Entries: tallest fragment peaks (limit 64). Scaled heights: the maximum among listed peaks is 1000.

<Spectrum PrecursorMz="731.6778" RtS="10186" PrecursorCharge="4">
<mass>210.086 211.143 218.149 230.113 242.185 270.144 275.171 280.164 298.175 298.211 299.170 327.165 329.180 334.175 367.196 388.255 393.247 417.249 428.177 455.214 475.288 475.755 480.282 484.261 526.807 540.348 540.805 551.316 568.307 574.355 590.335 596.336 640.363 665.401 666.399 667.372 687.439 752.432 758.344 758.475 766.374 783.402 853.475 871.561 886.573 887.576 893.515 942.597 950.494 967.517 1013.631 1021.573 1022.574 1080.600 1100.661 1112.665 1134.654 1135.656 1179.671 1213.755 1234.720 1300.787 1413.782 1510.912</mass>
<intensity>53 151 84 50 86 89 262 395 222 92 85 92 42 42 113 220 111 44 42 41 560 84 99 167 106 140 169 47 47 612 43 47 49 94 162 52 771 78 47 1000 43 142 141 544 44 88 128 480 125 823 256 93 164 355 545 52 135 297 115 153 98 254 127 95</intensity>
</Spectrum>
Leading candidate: LALKNPDTNIVFSPLSISAALALVSLGAK (prob. 75%); LALKNPDTNIVFSPLSISAALAIVSLGAK (prob. 20%)
The sequence fits with Ile and with Leu.
Observed mass: 2922.682 Da
Assignments, taking the likeliest candidate:
m/z 218.149: y2
m/z 275.171: y3
m/z 388.255: y4
m/z 475.288: y5
m/z 574.355: y6
m/z 687.439: y7
m/z 758.475: y8
m/z 871.561: y9
m/z 942.597: y10
m/z 1013.631: y11
m/z 1100.661: y12
m/z 1213.755: y13
m/z 1300.787: y14
m/z 1510.912: y16
m/z 298.211: b3
m/z 540.348: b5
m/z 752.432: b7
m/z 853.475: b8
m/z 967.517: b9
m/z 484.261: b9(2+)
m/z 1080.600: b10
m/z 540.805: b10(2+)
m/z 1179.671: b11
m/z 590.335: b11(2+)
m/z 1413.782: b13
m/z 950.494: b9-17
m/z 475.755: b9-17(2+)
m/z 211.143: internal PL
m/z 230.113: internal SAA
m/z 242.185: internal LK
m/z 280.164: internal SPL-18
m/z 298.175: internal SPL
m/z 329.180: internal TNI
m/z 334.175: internal VFS
m/z 428.177: internal NPDT

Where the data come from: The protease used was trypsin. Spectra were acquired on Q Exactive Plus.